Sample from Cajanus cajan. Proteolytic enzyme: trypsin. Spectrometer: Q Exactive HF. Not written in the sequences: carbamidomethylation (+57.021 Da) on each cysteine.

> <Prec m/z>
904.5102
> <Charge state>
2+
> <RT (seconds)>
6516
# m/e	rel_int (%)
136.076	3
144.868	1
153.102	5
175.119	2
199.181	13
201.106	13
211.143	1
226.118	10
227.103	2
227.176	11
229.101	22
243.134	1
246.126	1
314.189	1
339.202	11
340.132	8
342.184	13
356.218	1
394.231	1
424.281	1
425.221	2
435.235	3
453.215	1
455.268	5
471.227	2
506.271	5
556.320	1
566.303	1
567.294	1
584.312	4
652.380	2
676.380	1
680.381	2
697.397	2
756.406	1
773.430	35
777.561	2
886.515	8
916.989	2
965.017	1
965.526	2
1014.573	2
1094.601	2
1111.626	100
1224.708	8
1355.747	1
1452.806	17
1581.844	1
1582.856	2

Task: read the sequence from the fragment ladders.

Precursor m/z 904.5102, charge 2+, neutral mass 1807.006 Da.

y series (read from the C-terminus; start 19.018, water plus a proton):
y1 175.119: +156.101 = R
y3 435.235: +260.116 = a gap consistent with L/I + M(+15.99), or P + Y
y4 506.271: +71.036 = A
y6 676.380: +170.109 = a gap consistent with A + V, or G + L/I
y7 773.430: +97.050 = P
y8 886.515: +113.085 = L/I
y9 1014.573: +128.058 = Q
y10 1111.626: +97.053 = P
y11 1224.708: +113.082 = L/I
y12 1355.747: +131.039 = M
y13 1452.806: +97.059 = P
y14 1581.844: +129.038 = E
Final y -> MH+: 226.17 = maybe L/I + L/I

From a start of one proton (1.007), the b ions read from the N-terminal end:
b2 227.176: +226.169 = maybe L/I + L/I
b3 356.218: +129.042 = E
b5 584.312: +228.094 = a gap consistent with D + L/I, or E + V, or M + P, or N + N
b6 697.397: +113.085 = L/I

Reading, N- to C-terminus: <gap 226.169>EPMLPQLP<gap 170.109>A<gap 260.116>R (unresolved stretches are given as masses). L stands for leucine or isoleucine, which have the same mass.

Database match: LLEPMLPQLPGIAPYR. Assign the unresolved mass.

- LL: calculated 226.168, observed 226.169
- GI: calculated 170.106, observed 170.109
- PY: calculated 260.116, observed 260.116
Peptide mass: 1807.007 Da (calculated).

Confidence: confident, 99%
Peak assignments: 136.076 is imm(Y); 175.119 is y1; 199.181 is a2; 201.106 is int PM-CO; 211.143 is int LP; 226.118 is int PQ; 227.103 is int EP; 227.176 is b2; 229.101 is int PM; 243.134 is int LE; 339.202 is int LPQ; 342.184 is int PML; 356.218 is b3; 435.235 is y3; 471.227 is int LEPM; 506.271 is y4; 556.320 is y10^2; 566.303 is b5-H2O; 567.294 is int PMLPQ; 584.312 is b5; 676.380 is y6; 680.381 is int PMLPQL; 697.397 is b6; 756.406 is y7-NH3; 773.430 is y7; 886.515 is y8; 1014.573 is y9; 1094.601 is y10-NH3; 1111.626 is y10; 1224.708 is y11; 1355.747 is y12; 1452.806 is y13; 1581.844 is y14; 1582.856 is y14 M+1